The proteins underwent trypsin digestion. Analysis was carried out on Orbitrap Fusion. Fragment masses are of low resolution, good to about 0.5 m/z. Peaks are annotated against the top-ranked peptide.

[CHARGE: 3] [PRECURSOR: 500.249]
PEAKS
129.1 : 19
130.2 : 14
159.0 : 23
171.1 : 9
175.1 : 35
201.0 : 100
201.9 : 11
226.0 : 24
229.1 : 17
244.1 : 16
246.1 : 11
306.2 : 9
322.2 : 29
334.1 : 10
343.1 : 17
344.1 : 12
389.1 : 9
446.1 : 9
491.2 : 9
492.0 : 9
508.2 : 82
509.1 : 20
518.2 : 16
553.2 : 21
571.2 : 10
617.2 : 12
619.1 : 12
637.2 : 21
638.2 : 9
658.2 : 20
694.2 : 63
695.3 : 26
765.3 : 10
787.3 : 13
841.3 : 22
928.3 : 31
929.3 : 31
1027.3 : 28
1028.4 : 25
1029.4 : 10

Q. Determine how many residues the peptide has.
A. A total of 12 residues.

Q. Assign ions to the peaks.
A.
159.0 → imm W
175.1 → y1
201.0 → a2
229.1 → b2
322.2 → y2
491.2 → y3-NH3
508.2 → y3
509.1 → y3 isotope
553.2 → b5-H2O
571.2 → b5
637.2 → y4
638.2 → y4 isotope
658.2 → b6
694.2 → y5
695.3 → y5 isotope
787.3 → b7-H2O
841.3 → y6
928.3 → y7
1027.3 → y8

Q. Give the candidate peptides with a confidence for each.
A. DLDKVSFGEWFR, probability 0.99

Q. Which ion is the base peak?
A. m/z 201.0 is a2: the first 2 residues (DL), charge 1+, minus CO.

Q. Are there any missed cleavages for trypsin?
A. It contains 1, located after K4.

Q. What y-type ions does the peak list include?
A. y1, y2, y3, y4, y5, y6, y7 and y8.

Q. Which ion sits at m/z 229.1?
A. The identity of the m/z 229.1 peak is b2: the first 2 residues (DL), charge 1+.